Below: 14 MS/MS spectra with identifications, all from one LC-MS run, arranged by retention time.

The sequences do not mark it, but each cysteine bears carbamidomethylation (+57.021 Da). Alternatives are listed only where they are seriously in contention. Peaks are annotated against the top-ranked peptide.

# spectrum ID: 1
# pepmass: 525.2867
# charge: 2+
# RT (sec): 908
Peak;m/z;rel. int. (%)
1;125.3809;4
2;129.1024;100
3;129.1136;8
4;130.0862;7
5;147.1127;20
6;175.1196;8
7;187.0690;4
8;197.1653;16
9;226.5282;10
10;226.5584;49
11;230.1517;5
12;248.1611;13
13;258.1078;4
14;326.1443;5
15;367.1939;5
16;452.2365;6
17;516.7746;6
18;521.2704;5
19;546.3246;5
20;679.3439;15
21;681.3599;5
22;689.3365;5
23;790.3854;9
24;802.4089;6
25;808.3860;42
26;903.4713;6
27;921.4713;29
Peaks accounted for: y1 at 147.1127, y2 at 248.1611, y4 at 521.2704, y6 at 679.3439, y7 at 808.3860, y8 at 921.4713, b6 at 689.3365, b7 at 802.4089, b8 at 903.4713, b8++ at 452.2365, y1-H2O at 129.1024, y1-NH3 at 130.0862, y2-H2O at 230.1517, y7-H2O at 790.3854, parent-NH3++ at 516.7746
Peptide call: KLEGTCLTK
ID confidence: 0.99
Chemical formula: C44H80N12O15S
Backbone bonds with an ion: 7 of 8

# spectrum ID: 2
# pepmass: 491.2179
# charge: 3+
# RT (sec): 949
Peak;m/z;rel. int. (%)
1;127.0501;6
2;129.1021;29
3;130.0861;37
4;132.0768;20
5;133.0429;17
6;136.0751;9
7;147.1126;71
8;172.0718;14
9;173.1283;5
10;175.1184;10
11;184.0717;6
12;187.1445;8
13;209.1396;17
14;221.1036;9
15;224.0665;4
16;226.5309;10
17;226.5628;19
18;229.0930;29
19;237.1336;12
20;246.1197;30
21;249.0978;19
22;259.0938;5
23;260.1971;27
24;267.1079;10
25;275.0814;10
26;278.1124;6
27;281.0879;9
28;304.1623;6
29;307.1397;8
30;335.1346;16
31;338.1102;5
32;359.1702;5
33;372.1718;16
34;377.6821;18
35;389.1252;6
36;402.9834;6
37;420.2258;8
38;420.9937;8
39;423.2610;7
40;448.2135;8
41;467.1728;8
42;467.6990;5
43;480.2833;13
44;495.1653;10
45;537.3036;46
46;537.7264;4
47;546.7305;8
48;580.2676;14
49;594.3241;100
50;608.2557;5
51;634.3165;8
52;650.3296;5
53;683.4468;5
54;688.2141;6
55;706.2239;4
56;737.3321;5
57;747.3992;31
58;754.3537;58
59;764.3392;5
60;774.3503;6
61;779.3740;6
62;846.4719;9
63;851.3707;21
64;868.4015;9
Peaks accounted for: y1 at 175.1184, y2 at 304.1623, y4 at 580.2676, y5++ at 359.1702, y6 at 774.3503, y7++ at 467.6990, y9++ at 546.7305, b2 at 267.1079, y9-H2O++ at 537.7264, b2-H2O at 249.0978, imm(C(cam)) at 133.0429
Peptide call: EHLGTCGHFEER
ID confidence: 0.90
Chemical formula: C61H90N20O21S
Backbone bonds with an ion: 8 of 11
Likely also present: GGNCGGGYIK, charge 2, m/z 491.72; its peaks: y1 at 147.1126, b3 at 229.0930, y2 at 260.1971, b4 at 389.1252, y3 at 423.2610, y4 at 480.2833, y5 at 537.3036, y6 at 594.3241, y7 at 754.3537, y8 at 868.4015

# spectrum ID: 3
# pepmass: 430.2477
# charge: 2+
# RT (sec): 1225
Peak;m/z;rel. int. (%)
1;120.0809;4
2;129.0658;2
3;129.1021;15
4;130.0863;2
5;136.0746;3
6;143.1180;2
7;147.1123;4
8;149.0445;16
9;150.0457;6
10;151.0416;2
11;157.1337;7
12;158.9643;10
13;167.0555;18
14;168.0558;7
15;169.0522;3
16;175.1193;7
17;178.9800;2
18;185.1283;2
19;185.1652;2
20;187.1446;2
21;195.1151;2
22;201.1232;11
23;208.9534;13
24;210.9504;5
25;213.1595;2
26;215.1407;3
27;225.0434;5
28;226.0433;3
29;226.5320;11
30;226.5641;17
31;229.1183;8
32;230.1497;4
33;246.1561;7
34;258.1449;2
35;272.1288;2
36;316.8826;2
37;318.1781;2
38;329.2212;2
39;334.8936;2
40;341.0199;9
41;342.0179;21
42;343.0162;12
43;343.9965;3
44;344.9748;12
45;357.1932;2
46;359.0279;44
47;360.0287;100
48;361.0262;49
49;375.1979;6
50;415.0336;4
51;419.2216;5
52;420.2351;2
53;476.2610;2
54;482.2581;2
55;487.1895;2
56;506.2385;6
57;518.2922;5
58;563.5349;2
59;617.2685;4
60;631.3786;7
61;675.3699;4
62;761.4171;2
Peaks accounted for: y1 at 147.1123, y3 at 318.1781, y4 at 419.2216, y5 at 518.2922, y6 at 631.3786, b2 at 229.1183, y1-H2O at 129.1021, y1-NH3 at 130.0863, a2 at 201.1232
Peptide call: VELVTGNK
ID confidence: 0.90
Chemical formula: C37H66N10O13
Backbone bonds with an ion: 5 of 7

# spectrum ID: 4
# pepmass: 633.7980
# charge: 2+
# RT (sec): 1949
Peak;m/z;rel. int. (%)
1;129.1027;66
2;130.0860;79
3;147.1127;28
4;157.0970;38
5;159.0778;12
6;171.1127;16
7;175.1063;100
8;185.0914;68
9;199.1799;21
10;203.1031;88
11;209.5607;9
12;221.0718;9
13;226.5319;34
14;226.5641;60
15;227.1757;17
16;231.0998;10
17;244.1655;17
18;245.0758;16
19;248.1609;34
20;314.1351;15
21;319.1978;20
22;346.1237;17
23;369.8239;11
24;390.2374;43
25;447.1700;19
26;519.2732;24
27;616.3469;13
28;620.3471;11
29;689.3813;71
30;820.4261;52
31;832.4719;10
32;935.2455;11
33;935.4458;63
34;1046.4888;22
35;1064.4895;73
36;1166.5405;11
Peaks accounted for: y1 at 147.1127, y2 at 248.1609, y3 at 319.1978, y4 at 390.2374, y5 at 519.2732, y7 at 689.3813, y8 at 820.4261, y9 at 935.4458, y10 at 1064.4895, b2 at 203.1031, b4 at 447.1700, y1-H2O at 129.1027, y1-NH3 at 130.0860, y10-H2O at 1046.4888, b2-H2O at 185.0914, b3-H2O at 314.1351, a2 at 175.1063, int(GL) at 171.1127, int(ED) at 245.0758, int(TED) at 346.1237
Peptide call: TTEDMGLEAATK
ID confidence: 0.99
Chemical formula: C51H87N13O22S
Backbone bonds with an ion: 9 of 11

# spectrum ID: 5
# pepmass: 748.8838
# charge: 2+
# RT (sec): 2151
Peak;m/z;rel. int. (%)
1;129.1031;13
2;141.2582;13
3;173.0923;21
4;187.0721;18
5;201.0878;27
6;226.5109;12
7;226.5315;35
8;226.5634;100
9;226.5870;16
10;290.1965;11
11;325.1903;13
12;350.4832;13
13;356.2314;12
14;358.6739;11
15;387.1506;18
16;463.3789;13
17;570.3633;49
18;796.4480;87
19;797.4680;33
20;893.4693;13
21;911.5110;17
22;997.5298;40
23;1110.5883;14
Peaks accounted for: y5 at 570.3633, y7 at 796.4480, y9 at 997.5298, b2 at 201.0878, b4 at 387.1506, y1-H2O at 129.1031, y3-H2O at 356.2314, y8-NH3 at 893.4693, a2 at 173.0923, int(EG) at 187.0721
Peptide call: AEGELSNPEPVQVK
ID confidence: 0.90
Chemical formula: C64H105N17O24
Backbone bonds with an ion: 5 of 13

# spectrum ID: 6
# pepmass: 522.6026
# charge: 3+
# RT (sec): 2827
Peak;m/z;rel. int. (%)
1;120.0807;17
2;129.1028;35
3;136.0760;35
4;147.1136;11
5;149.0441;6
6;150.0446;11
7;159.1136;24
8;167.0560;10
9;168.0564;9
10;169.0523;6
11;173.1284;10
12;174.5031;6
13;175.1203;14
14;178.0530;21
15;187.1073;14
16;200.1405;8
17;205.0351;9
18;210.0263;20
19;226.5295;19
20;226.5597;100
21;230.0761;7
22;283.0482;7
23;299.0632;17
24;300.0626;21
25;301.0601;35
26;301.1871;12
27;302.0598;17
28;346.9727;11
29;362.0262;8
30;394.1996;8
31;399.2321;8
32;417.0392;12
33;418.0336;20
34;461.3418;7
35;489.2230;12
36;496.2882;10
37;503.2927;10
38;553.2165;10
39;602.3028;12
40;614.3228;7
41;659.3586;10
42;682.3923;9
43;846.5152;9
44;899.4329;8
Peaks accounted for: y1 at 175.1203, y4 at 553.2165, b3 at 399.2321, b4 at 496.2882, b5 at 659.3586, y4-CH4SO at 489.2230, b10-NH3++ at 614.3228, imm(Y) at 136.0760
Peptide call: RLEPYQIICAM[Oxidation]R
ID confidence: 0.90
Chemical formula: C67H112N20O19S2
Backbone bonds with an ion: 5 of 11

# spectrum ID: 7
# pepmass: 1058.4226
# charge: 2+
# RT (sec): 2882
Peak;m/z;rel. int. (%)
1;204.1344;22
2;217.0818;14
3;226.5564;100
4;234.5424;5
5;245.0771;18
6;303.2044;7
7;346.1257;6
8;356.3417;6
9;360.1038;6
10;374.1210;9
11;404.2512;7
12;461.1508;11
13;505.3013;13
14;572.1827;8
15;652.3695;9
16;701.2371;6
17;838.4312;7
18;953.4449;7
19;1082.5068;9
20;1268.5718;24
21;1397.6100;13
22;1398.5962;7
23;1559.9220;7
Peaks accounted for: y2 at 204.1344, y3 at 303.2044, y4 at 404.2512, y5 at 505.3013, y6 at 652.3695, y8 at 838.4312, y9 at 953.4449, y10 at 1082.5068, y12 at 1268.5718, y13 at 1397.6100, b2 at 217.0818, b3 at 346.1257, b4 at 461.1508, b5-H2O at 572.1827, b6-H2O at 701.2371, int(DE) at 245.0771, int(DED) at 360.1038, int(EDE) at 374.1210
Peptide call: TDEDEEEGEEDDAFTTVGK
ID confidence: 0.99
Chemical formula: C85H126N20O43
Backbone bonds with an ion: 13 of 18

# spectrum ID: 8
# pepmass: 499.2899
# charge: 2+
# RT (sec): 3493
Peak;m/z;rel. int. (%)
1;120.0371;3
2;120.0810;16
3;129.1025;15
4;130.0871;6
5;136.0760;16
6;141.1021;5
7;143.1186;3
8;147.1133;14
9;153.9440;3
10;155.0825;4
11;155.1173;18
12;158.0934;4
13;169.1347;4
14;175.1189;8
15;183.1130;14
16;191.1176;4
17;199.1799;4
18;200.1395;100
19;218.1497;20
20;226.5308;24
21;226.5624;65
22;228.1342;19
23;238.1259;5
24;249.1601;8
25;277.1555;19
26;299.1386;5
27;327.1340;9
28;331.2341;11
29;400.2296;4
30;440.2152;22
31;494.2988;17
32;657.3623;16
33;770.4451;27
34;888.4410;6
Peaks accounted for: y1 at 147.1133, y2 at 218.1497, y3 at 331.2341, y4 at 494.2988, y5 at 657.3623, y6 at 770.4451, b2 at 228.1342, y1-H2O at 129.1025, y1-NH3 at 130.0871, a2 at 200.1395, int(IY-CO) at 249.1601, int(IY) at 277.1555, int(YY-CO) at 299.1386, int(YY) at 327.1340, int(IYY) at 440.2152, imm(Y) at 136.0760
Peptide call: NIIYYLAK
ID confidence: 0.99
Chemical formula: C49H76N10O12
Backbone bonds with an ion: 6 of 7

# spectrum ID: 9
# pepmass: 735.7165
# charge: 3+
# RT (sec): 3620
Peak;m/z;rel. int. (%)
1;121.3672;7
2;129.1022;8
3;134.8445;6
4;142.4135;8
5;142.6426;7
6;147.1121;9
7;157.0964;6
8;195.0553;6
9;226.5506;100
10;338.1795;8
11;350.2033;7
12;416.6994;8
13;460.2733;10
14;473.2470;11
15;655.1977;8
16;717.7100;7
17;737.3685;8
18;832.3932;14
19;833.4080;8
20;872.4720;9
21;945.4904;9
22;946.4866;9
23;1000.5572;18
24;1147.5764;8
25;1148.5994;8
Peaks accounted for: y1 at 147.1121, y4 at 460.2733, y8 at 872.4720, y10 at 1000.5572, y11 at 1147.5764, b3 at 338.1795, b8 at 832.3932, b8++ at 416.6994, b9 at 945.4904, b9++ at 473.2470, y1-H2O at 129.1022, b9 13C at 946.4866
Peptide call: SIHEPGPNIIM[Oxidation]GANAQVALEK
ID confidence: 0.90
Chemical formula: C95H157N27O31S
Backbone bonds with an ion: 8 of 20

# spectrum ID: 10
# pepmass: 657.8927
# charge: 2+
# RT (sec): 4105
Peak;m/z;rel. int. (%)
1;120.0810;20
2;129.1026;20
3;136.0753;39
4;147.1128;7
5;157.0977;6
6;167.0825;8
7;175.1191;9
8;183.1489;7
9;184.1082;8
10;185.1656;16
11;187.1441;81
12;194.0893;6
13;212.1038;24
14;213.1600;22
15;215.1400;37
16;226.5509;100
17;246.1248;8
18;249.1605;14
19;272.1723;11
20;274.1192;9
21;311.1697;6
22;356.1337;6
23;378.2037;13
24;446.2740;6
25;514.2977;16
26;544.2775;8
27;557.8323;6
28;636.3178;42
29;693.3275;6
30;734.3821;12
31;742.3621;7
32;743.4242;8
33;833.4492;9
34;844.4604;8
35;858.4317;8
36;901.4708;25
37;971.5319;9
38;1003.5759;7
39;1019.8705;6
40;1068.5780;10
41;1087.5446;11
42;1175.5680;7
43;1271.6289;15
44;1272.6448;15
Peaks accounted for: y1 at 147.1128, y5 at 514.2977, y7 at 734.3821, y8 at 833.4492, b2 at 213.1600, y1-H2O at 129.1026, a2 at 185.1656, imm(Y) at 136.0753
Peptide call: LVVGLVGYPNVGK
ID confidence: 0.99
Chemical formula: C62H103N15O16
Backbone bonds with an ion: 5 of 12

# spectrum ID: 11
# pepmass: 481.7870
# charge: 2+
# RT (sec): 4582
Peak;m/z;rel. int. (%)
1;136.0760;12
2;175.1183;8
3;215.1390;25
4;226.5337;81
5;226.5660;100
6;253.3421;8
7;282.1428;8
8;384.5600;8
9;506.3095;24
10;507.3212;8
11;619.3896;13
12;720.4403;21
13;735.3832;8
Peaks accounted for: y1 at 175.1183, y4 at 506.3095, y5 at 619.3896, y6 at 720.4403, a2 at 215.1390
Peptide call: ELTIALFR
ID confidence: 0.99
Chemical formula: C45H75N11O12
Backbone bonds with an ion: 4 of 7

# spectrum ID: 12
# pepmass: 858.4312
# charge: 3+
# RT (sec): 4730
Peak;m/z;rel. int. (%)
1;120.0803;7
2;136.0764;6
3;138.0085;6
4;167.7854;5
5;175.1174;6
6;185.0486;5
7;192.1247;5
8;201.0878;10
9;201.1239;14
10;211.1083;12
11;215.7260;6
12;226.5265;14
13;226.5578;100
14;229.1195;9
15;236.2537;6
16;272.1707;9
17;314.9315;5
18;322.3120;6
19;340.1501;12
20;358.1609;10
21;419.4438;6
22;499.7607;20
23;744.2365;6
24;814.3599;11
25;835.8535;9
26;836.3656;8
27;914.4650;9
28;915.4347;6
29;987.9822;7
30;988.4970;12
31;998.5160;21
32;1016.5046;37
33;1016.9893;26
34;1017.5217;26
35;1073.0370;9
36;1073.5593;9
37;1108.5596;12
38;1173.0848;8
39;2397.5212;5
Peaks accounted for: y1 at 175.1174, y9 at 998.5160, y9++ at 499.7607, y17++ at 914.4650, y18++ at 987.9822, y19++ at 1016.5046, y20++ at 1073.0370, y21++ at 1108.5596, y22++ at 1173.0848, b2 at 229.1195, b3 at 358.1609, b2-H2O at 211.1083, b3-H2O at 340.1501, a2 at 201.1239, imm(F) at 120.0803
Peptide call: EVEALGFNAVVMTVDGPVNGNRER
ID confidence: 0.90
Chemical formula: C109H177N33O37S
Backbone bonds with an ion: 8 of 23

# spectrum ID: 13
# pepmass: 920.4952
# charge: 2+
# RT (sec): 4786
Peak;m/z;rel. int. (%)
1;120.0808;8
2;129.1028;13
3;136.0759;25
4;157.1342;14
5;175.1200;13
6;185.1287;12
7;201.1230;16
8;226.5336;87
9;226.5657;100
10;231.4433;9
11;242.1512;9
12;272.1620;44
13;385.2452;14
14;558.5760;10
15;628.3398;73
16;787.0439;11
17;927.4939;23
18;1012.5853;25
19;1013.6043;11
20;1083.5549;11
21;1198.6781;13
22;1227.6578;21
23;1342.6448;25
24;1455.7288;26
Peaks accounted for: y1 at 175.1200, y6 at 628.3398, y9 at 927.4939, y14 at 1342.6448, y15 at 1455.7288, b2 at 201.1230, b3 at 272.1620, b4 at 385.2452, int(AGL) at 242.1512
Peptide call: TVAIIDGSGVLADPAGLDR
ID confidence: 0.90
Chemical formula: C79H134N22O28
Backbone bonds with an ion: 7 of 18

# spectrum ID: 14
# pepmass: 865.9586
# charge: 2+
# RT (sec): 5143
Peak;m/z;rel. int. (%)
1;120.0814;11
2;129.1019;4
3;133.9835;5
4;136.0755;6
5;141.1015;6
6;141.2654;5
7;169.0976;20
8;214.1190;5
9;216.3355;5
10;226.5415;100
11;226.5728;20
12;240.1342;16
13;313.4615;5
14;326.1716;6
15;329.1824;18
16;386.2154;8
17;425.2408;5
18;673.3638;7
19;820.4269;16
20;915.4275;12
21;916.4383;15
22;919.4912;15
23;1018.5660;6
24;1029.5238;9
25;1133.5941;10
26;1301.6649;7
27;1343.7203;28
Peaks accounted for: y4 at 386.2154, y7 at 673.3638, y8 at 820.4269, y9 at 919.4912, y10 at 1018.5660, y11 at 1133.5941, y13 at 1343.7203, int(PID) at 326.1716, int(PIDV) at 425.2408, imm(F) at 120.0814
Peptide call: TTNAPIDVVFSSLPGGR
ID confidence: 0.90
Chemical formula: C76H123N21O25
Backbone bonds with an ion: 7 of 16

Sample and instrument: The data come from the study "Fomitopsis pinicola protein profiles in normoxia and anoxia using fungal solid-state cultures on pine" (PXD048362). The sample was taken from Fomitopsis pinicola. For digestion, trypsin was used. Instrument for these spectra: Orbitrap Exploris 480.